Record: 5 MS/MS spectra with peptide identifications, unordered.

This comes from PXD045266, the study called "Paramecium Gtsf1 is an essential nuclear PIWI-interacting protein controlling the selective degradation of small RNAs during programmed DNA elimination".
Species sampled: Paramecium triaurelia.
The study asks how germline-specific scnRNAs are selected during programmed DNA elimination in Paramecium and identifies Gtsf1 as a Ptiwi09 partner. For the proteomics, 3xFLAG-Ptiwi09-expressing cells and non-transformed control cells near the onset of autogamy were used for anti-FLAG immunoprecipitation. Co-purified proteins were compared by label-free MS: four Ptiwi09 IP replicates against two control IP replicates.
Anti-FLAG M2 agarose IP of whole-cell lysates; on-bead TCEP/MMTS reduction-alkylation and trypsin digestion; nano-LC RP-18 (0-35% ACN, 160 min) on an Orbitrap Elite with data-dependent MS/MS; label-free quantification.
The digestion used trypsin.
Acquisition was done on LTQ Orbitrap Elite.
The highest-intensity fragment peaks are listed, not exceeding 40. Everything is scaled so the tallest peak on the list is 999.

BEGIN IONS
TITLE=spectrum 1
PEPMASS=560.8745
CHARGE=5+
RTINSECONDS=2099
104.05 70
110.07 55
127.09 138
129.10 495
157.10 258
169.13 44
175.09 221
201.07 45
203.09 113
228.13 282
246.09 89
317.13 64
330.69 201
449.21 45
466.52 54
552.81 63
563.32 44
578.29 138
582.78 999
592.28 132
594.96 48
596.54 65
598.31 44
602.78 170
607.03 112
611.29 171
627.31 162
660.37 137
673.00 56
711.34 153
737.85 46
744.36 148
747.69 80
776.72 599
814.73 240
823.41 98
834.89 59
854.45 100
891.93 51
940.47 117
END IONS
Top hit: GVAMNPVDHPHGGGNQQHIGHPSTLSR
Reliability: 99%
PTMs: none
Chemical formula: C117H182N42O37S
Residues the ladder does not order: G1-V2, G12-I19, G20-H21, S23-R27
Ions assigned:
* 104.05 = Imm-M
* 110.07 = Imm-H
* 129.10 = a2
* 157.10 = b2
* 203.09 = int AM
* 228.13 = b3
* 317.13 = int AMN
* 330.69 = y6++
* 449.21 = int PVDH
* 563.32 = y5
* 594.96 = y17+++
* 627.31 = y18+++
* 660.37 = y6
* 673.00 = y19+++
* 711.34 = y20+++
* 744.36 = y21+++
* 776.72 = y22+++
* 814.73 = y23+++
* 823.41 = y16++
* 854.45 = y8
* 891.93 = y17++
* 940.47 = y18++

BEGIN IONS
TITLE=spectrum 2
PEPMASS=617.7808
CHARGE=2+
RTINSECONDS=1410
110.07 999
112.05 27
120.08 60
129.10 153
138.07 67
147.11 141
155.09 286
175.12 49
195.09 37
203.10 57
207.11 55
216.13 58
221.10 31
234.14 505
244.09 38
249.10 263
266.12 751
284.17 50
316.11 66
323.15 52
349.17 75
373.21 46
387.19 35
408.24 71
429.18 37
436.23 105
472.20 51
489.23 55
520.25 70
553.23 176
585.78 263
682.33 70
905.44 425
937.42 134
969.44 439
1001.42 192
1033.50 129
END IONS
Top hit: HQGIM(ox)VGM(ox)DSK
Reliability: 99%
PTMs: oxidation on M5 and oxidation on M8
Chemical formula: C49H83N15O18S2
Residues the ladder does not order: H1-Q2, M5-V6, G7-M8
Ions assigned:
* 110.07 = Imm-H
* 129.10 = y1-H2O
* 147.11 = y1
* 216.13 = y2-H2O
* 234.14 = y2
* 249.10 = b2-NH3
* 266.12 = b2
* 323.15 = b3
* 349.17 = y3
* 408.24 = a4
* 436.23 = b4
* 489.23 = y5-CH4SO
* 553.23 = y5
* 585.78 = precursor-CH4SO++
* 682.33 = b6
* 905.44 = y9-CH4SO
* 937.42 = b9-CH4SO
* 969.44 = y9
* 1001.42 = b9
* 1033.50 = y10-CH4SO

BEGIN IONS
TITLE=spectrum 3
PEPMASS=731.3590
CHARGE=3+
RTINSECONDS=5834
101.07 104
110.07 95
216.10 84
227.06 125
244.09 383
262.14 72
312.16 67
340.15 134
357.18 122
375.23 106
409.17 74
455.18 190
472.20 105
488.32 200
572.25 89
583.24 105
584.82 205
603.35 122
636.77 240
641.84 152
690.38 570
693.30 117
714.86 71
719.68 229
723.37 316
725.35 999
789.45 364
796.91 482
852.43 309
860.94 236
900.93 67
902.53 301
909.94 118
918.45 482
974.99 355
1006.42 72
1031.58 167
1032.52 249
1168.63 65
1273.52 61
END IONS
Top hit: QDLDQFYNHELVSDIISR
Reliability: 99%
PTMs: none
Chemical formula: C96H146N26O33
Residues the ladder does not order: Q1-D2, I16-R18
Ions assigned:
* 101.07 = a1
* 110.07 = Imm-H
* 216.10 = a2
* 227.06 = b2-NH3
* 244.09 = b2
* 340.15 = b3-NH3
* 357.18 = b3
* 375.23 = y3
* 455.18 = b4-NH3
* 472.20 = b4
* 488.32 = y4
* 572.25 = b9-H2O++
* 583.24 = b5-NH3
* 584.82 = y10++
* 603.35 = y5
* 636.77 = b10-H2O++
* 641.84 = y11++
* 690.38 = y6
* 693.30 = b11-H2O++
* 714.86 = y12-NH3++
* 723.37 = y12++
* 725.35 = precursor-H2O+++
* 789.45 = y7
* 796.91 = y13++
* 852.43 = y14-NH3++
* 860.94 = y14++
* 902.53 = y8
* 909.94 = y15-NH3++
* 918.45 = y15++
* 974.99 = y16++
* 1006.42 = b8-H2O
* 1031.58 = y9
* 1168.63 = y10
* 1273.52 = b10-NH3

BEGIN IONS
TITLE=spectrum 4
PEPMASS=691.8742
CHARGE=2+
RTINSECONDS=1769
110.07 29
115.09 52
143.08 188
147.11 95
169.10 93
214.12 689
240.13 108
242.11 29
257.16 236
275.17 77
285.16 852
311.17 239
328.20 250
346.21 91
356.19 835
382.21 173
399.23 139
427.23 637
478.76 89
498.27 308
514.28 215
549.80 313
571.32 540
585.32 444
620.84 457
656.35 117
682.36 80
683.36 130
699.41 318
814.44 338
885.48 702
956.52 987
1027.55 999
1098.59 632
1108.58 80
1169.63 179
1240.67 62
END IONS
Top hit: AAAAAAAADKPQAQK
Reliability: 99%
PTMs: none
Chemical formula: C58H99N19O20
Residues the ladder does not order: P11-Q12
Ions assigned:
* 115.09 = a2
* 143.08 = b2
* 147.11 = y1
* 214.12 = b3
* 257.16 = y2-H2O
* 275.17 = y2
* 285.16 = b4
* 328.20 = y3-H2O
* 346.21 = y3
* 356.19 = b5
* 399.23 = a6
* 427.23 = b6
* 478.76 = y9++
* 498.27 = b7
* 514.28 = y10++
* 549.80 = y11++
* 571.32 = y5
* 585.32 = y12++
* 620.84 = y13++
* 656.35 = y14++
* 683.36 = precursor-NH3++
* 699.41 = y6
* 814.44 = y7
* 885.48 = y8
* 956.52 = y9
* 1027.55 = y10
* 1098.59 = y11
* 1108.58 = b13
* 1169.63 = y12
* 1240.67 = y13

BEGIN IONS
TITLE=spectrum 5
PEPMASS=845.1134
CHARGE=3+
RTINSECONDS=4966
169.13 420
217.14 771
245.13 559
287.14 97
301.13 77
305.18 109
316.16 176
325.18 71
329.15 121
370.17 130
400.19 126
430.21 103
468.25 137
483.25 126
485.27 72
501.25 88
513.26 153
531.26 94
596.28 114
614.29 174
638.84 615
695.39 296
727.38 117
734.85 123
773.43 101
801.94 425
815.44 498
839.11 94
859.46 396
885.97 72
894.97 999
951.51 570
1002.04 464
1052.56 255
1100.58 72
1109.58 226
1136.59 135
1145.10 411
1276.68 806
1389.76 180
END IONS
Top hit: LMANTTIADGGVLPNIHPHLYSAK
Reliability: 99%
PTMs: none
Chemical formula: C113H181N31O33S
Residues the ladder does not order: L1-M2, G11-V12, P14-H17, P18-L20, S22-K24
Ions assigned:
* 217.14 = a2
* 245.13 = b2
* 287.14 = int ANT
* 305.18 = y3
* 329.15 = int DGGV
* 430.21 = b4
* 468.25 = y4
* 501.25 = int HLYS
* 531.26 = b5
* 614.29 = b6-H2O
* 638.84 = y11++
* 695.39 = y12++
* 727.38 = b7-H2O
* 773.43 = y14++
* 801.94 = y15++
* 815.44 = y7
* 839.11 = precursor-H2O+++
* 859.46 = y16++
* 885.97 = y17-H2O++
* 894.97 = y17++
* 951.51 = y18++
* 1002.04 = y19++
* 1052.56 = y20++
* 1100.58 = y21-H2O++
* 1109.58 = y21++
* 1136.59 = y22-NH3++
* 1145.10 = y22++
* 1276.68 = y11
* 1389.76 = y12